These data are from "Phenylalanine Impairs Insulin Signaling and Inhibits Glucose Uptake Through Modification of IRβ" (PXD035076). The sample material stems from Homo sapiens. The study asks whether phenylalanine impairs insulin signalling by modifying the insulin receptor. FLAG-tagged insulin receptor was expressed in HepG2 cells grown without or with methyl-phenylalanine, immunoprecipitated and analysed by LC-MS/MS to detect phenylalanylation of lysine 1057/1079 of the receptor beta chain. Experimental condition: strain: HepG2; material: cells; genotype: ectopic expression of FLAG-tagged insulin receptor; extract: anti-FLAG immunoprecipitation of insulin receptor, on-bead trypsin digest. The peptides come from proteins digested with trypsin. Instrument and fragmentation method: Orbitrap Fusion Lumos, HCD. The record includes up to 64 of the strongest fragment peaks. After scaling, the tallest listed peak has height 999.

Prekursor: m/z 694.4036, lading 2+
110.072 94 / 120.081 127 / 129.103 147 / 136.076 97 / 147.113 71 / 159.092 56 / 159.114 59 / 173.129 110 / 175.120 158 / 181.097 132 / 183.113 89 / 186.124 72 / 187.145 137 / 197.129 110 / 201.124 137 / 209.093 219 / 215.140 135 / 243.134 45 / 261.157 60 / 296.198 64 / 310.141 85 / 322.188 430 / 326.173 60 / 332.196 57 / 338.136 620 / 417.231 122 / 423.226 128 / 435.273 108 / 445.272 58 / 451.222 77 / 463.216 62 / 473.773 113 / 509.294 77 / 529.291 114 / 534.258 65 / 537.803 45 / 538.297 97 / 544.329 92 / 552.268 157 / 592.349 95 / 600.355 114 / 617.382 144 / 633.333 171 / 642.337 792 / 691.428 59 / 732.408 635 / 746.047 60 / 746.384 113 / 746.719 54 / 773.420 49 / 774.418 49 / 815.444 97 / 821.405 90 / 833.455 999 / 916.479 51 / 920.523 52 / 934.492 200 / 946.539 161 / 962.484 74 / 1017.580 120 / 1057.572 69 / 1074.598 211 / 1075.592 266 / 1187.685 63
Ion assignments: 147.11 = y1, 261.16 = y2, 332.20 = y3, 592.35 = y5, 920.52 = y8, 1017.58 = y9, 509.29 = y9(2+), 1074.60 = y10, 537.80 = y10(2+), 1187.69 = y11, 201.12 = b2, 129.10 = y1-18, 1057.57 = y10-17, 529.29 = y10-17(2+), 183.11 = b2-18, 296.20 = b3-18, 173.13 = a2, 120.08 = imm F
Match: VTLGPTQVFLANK
Chance of being right: 0.99
Also possible: none found
Calculated monoisotopic mass: 1386.7871 Da
Mass error: +4.0 ppm
Intensity explained: 18%
Protein match: MAX gene-associated protein (MGA, Q8IWI9)
Location: 2711-2723
Precursor neutral mass: 1386.793 Da